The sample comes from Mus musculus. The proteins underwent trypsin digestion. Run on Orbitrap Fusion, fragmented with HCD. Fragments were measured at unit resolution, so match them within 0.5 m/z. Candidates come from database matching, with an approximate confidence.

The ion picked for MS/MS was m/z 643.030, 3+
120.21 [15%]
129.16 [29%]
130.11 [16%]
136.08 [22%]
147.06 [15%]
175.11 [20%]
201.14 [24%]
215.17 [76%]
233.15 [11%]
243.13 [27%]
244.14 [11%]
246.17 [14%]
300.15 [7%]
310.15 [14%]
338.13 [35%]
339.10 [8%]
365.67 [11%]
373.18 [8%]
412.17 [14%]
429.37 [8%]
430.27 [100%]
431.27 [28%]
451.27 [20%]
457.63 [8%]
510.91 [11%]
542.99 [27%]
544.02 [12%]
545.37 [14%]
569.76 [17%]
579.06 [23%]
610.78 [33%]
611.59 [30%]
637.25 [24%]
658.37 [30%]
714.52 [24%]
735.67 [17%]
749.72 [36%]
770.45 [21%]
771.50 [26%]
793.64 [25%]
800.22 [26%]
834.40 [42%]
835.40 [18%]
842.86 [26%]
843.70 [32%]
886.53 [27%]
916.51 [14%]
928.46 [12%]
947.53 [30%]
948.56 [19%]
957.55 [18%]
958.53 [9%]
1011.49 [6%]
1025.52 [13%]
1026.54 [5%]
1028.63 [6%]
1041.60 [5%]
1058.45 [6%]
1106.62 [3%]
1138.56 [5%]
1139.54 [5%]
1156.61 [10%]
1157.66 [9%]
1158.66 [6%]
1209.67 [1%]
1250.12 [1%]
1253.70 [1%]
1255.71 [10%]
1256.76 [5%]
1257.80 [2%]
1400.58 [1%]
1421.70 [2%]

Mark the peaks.
mz,ion
147.06,y1
246.17,y2
430.27,y4
545.37,y5
658.37,y6
771.50,y7
886.53,y8
957.55,y9
793.64,y15++
842.86,y16++
243.13,b2
770.45,b7
1041.60,b10
1156.61,b11
579.06,b11++
749.72,b14++
129.16,y1-H2O
412.17,y4-H2O
1138.56,b11-H2O
215.17,a2
429.37,b8++ or y12+++
637.25,parent-H2O+++
431.27,y4 iso1
958.53,y9 iso1

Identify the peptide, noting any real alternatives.
- EIVGKDKSLADILDPSVK | 0.99